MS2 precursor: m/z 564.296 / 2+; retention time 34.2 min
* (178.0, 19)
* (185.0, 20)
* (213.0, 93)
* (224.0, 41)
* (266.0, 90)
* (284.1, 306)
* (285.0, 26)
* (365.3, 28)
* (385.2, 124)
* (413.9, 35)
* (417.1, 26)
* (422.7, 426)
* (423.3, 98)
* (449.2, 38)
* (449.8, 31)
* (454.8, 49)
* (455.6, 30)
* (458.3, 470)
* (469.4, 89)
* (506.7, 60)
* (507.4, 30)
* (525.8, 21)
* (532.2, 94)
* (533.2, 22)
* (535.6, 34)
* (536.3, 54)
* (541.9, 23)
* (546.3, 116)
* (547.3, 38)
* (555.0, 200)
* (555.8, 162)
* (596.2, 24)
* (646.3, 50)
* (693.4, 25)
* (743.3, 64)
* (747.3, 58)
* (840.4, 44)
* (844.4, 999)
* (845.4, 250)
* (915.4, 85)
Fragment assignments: {"385.2": "y3", "532.2": "y4", "646.3": "y5", "747.3": "y6", "844.4": "y7", "422.7": "y7²⁺", "915.4": "y8", "458.3": "y8²⁺", "506.7": "y9²⁺", "213.0": "b2", "284.1": "b3", "596.2": "b6", "743.3": "b7", "840.4": "b8", "449.2": "y8-H2O²⁺", "266.0": "b3-H2O", "185.0": "a2", "555.0": "p-H2O²⁺", "533.2": "y4 M+1", "845.4": "y7 M+1"}
Best candidate: DPAPTNFPLR
Chance of being right: 0.99
Not ruled out: none in contention
Elemental formula: C51H78N14O15 | Calculated mass: 1126.5771 Da | Explained intensity: 78% | Bonds covered: 8 of 9 | Observed mass: 1126.577 Da | Residues whose order the peaks leave open: L9-R10

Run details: Recorded for this sample: run type: standard; material: synthetic tryptic peptide pool. Fragment spectra were generated by CID and measured on Orbitrap Fusion ETD. Fragment masses are of low resolution, good to about 0.5 m/z. Sample: chemically synthesised peptides.